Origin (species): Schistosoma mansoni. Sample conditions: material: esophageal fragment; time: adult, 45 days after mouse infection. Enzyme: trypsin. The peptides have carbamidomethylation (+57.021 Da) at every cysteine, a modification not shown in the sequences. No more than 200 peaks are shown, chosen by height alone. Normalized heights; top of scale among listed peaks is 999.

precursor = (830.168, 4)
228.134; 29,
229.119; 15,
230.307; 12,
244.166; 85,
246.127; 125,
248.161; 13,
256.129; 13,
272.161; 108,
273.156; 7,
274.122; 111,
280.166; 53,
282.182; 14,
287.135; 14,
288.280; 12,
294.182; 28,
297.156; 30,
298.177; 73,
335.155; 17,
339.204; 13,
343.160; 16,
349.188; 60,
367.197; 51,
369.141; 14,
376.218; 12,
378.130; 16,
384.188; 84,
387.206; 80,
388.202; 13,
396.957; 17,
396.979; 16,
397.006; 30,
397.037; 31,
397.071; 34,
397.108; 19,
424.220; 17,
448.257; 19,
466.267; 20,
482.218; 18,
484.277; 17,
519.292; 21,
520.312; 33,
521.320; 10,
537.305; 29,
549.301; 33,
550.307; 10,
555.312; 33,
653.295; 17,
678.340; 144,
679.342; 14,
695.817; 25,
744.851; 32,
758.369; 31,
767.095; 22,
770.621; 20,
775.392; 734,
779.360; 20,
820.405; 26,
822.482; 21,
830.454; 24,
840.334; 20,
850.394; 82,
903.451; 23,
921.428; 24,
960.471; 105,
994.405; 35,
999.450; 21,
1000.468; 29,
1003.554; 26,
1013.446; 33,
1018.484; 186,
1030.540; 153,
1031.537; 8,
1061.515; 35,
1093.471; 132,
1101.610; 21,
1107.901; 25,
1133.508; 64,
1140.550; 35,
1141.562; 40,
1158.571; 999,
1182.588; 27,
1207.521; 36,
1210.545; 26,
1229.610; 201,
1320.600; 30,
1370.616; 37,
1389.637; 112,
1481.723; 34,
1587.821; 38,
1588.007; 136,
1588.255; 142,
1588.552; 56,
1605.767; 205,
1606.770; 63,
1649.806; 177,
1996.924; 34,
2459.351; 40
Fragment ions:
- 482.218: y3 +FCR
- 678.340: y5 +PV
- 775.392: y6 +P
- 388.202: y6^2
- 903.451: y7 +Q
- 960.471: y8 +G
- 1061.515: y9 +T
- 1158.571: y10 +P
- 1229.610: y11 +A
- 994.405: b9
- 1093.471: b10 +V
- 1207.521: b11 +N
- 1320.600: b12 +L
- 1605.767: b15 +SVV
- 758.369: y6-NH3
- 744.851: b14-H2O^2
- 228.134: internal NL
- 246.127: internal CI-CO
- 256.129: internal PTG
- 274.122: internal CI
- 280.166: internal PLS-H2O
- 287.135: internal TGQ
- 294.182: internal PPV
- 298.177: internal PLS
- 384.188: internal PTGQ
- 484.277: internal PLSSV
- 555.312: internal PLSSVA
- 679.342: y5 13C
- 1606.770: b15 13C
Putative peptide: NPAGEDHCIVNLSVVPLSSVAPTGQPPVFCR, probability 0.90
Modifications: only the fixed ones
Chemical formula: C144H229N41O45S2
Explained intensity: 56%
Neutral mass: 3316.643 Da